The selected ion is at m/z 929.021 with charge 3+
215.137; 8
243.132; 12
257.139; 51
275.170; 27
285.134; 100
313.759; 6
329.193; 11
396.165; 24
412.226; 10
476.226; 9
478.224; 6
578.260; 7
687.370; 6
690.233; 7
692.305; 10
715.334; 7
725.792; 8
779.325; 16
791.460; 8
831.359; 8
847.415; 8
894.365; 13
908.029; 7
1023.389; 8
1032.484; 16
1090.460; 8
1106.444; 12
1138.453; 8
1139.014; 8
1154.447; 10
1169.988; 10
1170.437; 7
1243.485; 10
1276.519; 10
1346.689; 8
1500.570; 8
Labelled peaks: none
ID: no peptide assigned
Neutral mass: 2784.041 Da

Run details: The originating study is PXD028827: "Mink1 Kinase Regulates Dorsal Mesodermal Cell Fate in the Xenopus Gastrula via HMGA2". Sample species: Xenopus tropicalis. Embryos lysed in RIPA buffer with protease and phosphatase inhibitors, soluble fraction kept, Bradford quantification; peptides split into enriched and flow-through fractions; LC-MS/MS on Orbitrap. Conditions of this sample: material: whole embryo lysate, soluble fraction; genotype: mink1 crispant; treatment: Cas9 with mink1 sgRNA injection; time: stage 12. Source instrument: LTQ Orbitrap Elite.